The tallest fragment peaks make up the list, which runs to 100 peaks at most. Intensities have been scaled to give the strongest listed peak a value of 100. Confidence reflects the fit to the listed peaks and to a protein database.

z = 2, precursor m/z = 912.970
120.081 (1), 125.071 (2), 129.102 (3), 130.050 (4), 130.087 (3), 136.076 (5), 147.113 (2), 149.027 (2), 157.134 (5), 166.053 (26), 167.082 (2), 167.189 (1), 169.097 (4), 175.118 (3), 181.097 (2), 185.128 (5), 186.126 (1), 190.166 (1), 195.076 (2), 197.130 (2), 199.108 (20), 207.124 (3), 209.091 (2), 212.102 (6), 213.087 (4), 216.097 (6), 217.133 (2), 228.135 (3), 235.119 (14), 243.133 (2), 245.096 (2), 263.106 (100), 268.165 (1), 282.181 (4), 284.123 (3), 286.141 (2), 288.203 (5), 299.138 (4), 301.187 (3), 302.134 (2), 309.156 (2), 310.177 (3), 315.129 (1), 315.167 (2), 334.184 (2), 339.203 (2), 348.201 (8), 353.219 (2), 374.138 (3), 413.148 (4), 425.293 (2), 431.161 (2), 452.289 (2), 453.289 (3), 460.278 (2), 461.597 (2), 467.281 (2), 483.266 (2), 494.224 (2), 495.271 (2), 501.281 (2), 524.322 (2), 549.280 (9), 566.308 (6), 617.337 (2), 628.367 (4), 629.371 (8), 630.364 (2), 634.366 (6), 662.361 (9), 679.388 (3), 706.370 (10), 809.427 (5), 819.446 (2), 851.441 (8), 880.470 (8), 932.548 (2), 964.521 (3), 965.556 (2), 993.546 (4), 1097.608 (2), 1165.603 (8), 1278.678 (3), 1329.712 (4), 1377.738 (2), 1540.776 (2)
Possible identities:
#1 TNVPHIFAIGDIVGQPM[Oxidation], very strong
Modifications: oxidation on M17
Calculated monoisotopic mass: 1823.9240 Da
Protein match: Dihydrolipoyl dehydrogenase (lpdA, B4F0Y6)
Position in protein: 303-319
Species: Proteus mirabilis
Order not shown by the fragments: T1-N2, P4-H5, G10-D11, G14-Q15
Peak annotations: 166.053 = y1, 263.106 = y2, 216.097 = b2, 315.167 = b3, 549.280 = b5, 662.361 = b6, 809.427 = b7, 880.470 = b8, 993.546 = b9, 1165.603 = b11, 1278.678 = b12, 1377.738 = b13, 199.108 = y2-CH4SO, 245.096 = y2-H2O, 374.138 = y3-NH3, 431.161 = y4-NH3, 634.366 = a6, 965.556 = a9, 157.134 = int AI-CO, 185.128 = int AI, 207.124 = int PH-CO, 235.119 = int PH, 286.141 = int IGD, 348.201 = int PHI, 495.271 = int PHIF, 566.308 = int PHIFA, 679.388 = int PHIFAI, 120.081 = immonium F

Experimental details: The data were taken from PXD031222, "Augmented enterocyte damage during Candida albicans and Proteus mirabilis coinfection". Species in the dataset: Candida albicans and Proteus mirabilis HI4320. Recorded for this sample: strain: HI4320; medium: KBM cell culture medium; treatment: none (unconditioned medium); time: 5 h. Proteolysis was carried out with trypsin. The mass spectrometer used for acquisition was Q Exactive HF.